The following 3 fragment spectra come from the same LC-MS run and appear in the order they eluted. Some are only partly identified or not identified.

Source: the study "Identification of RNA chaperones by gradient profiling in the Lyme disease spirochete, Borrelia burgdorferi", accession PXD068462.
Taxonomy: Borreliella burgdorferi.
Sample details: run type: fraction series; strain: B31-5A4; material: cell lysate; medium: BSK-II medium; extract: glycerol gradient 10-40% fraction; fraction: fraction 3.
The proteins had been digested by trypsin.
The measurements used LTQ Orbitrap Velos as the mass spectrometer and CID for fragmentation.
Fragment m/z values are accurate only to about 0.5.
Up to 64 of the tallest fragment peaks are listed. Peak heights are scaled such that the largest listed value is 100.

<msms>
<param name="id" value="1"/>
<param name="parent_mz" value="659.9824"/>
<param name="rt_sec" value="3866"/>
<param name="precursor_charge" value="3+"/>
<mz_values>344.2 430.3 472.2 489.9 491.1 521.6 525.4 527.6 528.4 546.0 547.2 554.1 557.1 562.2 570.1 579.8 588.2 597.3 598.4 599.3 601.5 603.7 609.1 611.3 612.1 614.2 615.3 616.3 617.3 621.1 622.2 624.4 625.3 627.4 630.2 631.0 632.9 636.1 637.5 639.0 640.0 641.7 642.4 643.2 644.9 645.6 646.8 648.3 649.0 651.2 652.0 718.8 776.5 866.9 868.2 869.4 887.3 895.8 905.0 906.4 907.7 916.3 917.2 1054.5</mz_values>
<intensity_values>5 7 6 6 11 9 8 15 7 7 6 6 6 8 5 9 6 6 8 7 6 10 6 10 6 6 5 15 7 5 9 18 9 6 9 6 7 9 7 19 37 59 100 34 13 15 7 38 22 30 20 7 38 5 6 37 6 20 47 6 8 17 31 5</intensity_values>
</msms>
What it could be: unknown

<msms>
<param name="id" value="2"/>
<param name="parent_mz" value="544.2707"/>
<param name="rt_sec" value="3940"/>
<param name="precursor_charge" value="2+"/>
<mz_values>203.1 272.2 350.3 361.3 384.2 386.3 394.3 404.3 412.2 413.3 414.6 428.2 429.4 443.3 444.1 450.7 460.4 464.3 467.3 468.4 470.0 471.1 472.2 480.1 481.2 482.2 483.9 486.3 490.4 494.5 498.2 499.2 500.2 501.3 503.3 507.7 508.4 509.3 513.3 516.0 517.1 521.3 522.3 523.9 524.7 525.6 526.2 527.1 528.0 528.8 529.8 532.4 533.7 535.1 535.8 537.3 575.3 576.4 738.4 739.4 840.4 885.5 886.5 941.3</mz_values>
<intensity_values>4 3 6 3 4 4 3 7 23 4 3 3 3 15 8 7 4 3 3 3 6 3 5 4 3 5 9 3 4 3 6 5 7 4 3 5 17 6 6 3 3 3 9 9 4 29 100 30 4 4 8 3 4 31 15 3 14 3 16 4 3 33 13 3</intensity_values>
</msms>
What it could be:
1. SDFYDVITK (prob. 0.98)
Precursor mass error: +3.2 ppm
Fragment assignments:
* 203.1 = b2
* 361.3 = y3
* 443.3 = y4-NH3 or y7 2+
* 460.4 = y4
* 513.3 = b4
* 535.1 = p-H2O 2+
* 575.3 = y5
* 576.4 = y5 M+1
* 738.4 = y6
* 739.4 = y6 M+1
* 840.4 = b7
* 885.5 = y7
* 886.5 = y7 M+1
* 941.3 = b8

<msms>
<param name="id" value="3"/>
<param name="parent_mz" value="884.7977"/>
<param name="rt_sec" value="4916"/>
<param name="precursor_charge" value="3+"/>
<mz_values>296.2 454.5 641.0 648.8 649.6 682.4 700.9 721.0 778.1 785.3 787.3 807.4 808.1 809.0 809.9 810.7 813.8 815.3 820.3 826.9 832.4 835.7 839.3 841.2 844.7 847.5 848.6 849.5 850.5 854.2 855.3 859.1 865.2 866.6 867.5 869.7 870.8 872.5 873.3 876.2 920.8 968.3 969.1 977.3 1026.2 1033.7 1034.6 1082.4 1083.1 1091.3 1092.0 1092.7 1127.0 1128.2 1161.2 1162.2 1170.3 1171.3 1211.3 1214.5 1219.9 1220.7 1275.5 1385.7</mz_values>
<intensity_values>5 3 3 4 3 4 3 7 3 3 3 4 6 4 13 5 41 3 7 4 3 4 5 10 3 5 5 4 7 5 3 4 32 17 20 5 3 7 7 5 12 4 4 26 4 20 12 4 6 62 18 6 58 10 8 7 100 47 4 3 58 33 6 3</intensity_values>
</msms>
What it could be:
1. LTVSADLNTVTLEAFDASNQKISSK (prob. 0.90)
Precursor mass error: +2.2 ppm
Fragment assignments:
* 296.2 = b3-H2O
* 682.4 = b7-H2O
* 813.8 = y23 3+
* 841.2 = y24-H2O 3+
* 869.7 = y16 2+
* 977.3 = y18 2+
* 1033.7 = y19 2+
* 1091.3 = y20 2+
* 1127.0 = y21 2+
* 1170.3 = y22 2+
* 1219.9 = y23 2+